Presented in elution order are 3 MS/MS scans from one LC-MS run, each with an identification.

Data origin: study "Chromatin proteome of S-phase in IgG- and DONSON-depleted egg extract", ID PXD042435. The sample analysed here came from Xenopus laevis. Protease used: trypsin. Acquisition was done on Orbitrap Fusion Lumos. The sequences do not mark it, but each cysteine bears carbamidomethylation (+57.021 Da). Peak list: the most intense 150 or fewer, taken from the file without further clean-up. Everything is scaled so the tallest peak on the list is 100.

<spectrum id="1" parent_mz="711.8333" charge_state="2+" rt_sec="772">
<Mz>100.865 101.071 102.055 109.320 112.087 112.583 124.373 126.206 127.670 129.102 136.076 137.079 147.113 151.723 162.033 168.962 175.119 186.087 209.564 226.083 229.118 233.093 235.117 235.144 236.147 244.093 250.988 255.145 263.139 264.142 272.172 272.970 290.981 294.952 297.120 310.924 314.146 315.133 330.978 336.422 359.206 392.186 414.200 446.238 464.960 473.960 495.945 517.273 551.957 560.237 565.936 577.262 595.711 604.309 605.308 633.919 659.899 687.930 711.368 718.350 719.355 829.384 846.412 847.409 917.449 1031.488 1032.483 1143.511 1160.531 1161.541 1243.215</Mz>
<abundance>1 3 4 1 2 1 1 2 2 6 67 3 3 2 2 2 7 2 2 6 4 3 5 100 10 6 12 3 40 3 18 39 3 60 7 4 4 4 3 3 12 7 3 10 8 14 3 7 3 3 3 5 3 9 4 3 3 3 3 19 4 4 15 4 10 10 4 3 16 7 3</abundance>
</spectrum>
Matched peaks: 175.119 (y(1) +R) | 272.172 (y(2) +P) | 359.206 (y(3) +S) | 446.238 (y(4) +S) | 517.273 (y(5) +A) | 604.309 (y(6) +S) | 718.350 (y(7) +N) | 846.412 (y(8) +Q) | 917.449 (y(9) +A) | 1031.488 (y(10) +N) | 1160.531 (y(11) +E) | 263.139 (b(2) +YV) | 392.186 (b(3) +E) | 577.262 (b(5) +NA) | 255.145 (y(2)-NH3) | 829.384 (y(8)-NH3) | 1143.511 (y(11)-NH3) | 560.237 (b(5)-NH3) | 235.144 (a(2)) | 186.087 (NA internal) | 226.083 (EN-H2O internal) | 229.118 (VE internal) | 244.093 (EN internal) | 297.120 (ENA-H2O internal) | 314.146 (NAQ internal) | 315.133 (ENA internal) | 414.200 (VENA internal) | 101.071 (Q immonium) | 102.055 (E immonium) | 112.087 (R-NH3 immonium) | 136.076 (Y immonium) | 137.079 (Y immonium iso1) | 236.147 (a(2) iso1) | 264.142 (b(2) iso1) | 605.308 (y(6) iso1) | 719.355 (y(7) iso1) | 847.409 (y(8) iso1) | 1032.483 (y(10) iso1) | 1161.541 (y(11) iso1)
Best match: YVENAQNSASSPR
P(correct): 99%
Could also be: none found
From protein: Nuclear pore complex protein Nup153 (ranbp2.L, A0A8J1MB46)

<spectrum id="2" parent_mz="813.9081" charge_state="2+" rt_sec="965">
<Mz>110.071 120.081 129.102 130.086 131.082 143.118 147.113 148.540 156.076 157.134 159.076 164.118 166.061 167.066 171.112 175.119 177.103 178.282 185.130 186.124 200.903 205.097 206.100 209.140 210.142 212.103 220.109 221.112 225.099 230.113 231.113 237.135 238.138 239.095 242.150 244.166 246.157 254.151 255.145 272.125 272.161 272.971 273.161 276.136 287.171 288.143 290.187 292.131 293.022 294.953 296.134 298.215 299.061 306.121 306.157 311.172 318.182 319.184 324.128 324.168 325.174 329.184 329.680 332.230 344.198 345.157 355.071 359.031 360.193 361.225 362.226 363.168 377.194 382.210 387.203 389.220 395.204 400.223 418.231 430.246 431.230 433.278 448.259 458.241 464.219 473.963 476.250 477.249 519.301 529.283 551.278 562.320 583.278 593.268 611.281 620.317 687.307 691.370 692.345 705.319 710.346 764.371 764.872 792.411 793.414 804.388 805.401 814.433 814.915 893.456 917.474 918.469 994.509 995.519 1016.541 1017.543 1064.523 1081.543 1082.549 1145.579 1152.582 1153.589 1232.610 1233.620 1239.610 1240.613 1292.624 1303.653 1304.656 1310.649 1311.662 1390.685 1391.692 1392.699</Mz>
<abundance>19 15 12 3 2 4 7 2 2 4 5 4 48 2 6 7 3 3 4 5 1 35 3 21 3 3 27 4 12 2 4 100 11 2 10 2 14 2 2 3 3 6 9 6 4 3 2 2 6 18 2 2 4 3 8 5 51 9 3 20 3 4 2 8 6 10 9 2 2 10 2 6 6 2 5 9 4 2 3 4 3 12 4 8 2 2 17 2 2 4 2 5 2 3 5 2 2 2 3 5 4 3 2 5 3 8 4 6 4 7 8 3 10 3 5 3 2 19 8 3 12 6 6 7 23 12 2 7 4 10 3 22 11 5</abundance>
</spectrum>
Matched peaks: 175.119 (y(1) +R) | 246.157 (y(2) +A) | 476.250 (y(4) +TE) | 705.319 (y(6) +ND) | 804.388 (y(7) +V) | 917.474 (y(8) +I) | 1016.541 (y(9) +V) | 1145.579 (y(10) +E) | 1232.610 (y(11) +S) | 1303.653 (y(12) +A) | 1390.685 (y(13) +S) | 764.371 (y(14) 2+ +H) | 237.135 (b(2) +VH) | 324.168 (b(3) +S) | 395.204 (b(4) +A) | 611.281 (b(6) +SE) | 710.346 (b(7) +V) | 458.241 (y(4)-H2O) | 687.307 (y(6)-H2O) | 306.157 (b(3)-H2O) | 377.194 (b(4)-H2O) | 593.268 (b(6)-H2O) | 692.345 (b(7)-H2O) | 209.140 (a(2)) | 296.134 (HSA internal) | 110.071 (H immonium) | 210.142 (a(2) iso1) | 238.138 (b(2) iso1) | 325.174 (b(3) iso1) | 477.249 (y(4) iso1) | 764.872 (y(14) 2+ iso1) | 918.469 (y(8) iso1) | 1017.543 (y(9) iso1) | 1233.620 (y(11) iso1) | 1304.656 (y(12) iso1) | 1391.692 (y(13) iso1) | 1392.699 (y(13) iso2)
Best match: VHSASEVIVNDTEAR
P(correct): 99%
Could also be: none found

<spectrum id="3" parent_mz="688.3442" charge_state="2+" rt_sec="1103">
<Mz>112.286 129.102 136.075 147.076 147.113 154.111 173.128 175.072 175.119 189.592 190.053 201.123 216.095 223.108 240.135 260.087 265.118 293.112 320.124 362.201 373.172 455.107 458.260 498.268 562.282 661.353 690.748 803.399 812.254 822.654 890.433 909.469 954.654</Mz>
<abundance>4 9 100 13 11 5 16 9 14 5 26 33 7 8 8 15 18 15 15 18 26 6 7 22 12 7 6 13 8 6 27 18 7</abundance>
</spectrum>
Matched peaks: 175.119 (y(1) +R) | 803.399 (y(7)) | 890.433 (y(8) +S) | 201.123 (b(2) +LS) | 373.172 (b(4) +GD) | 240.135 (b(3)-H2O) | 173.128 (a(2)) | 260.087 (SGD internal)
Best match: LSGDISSLEQGNR
P(correct): 90%
Could also be: none found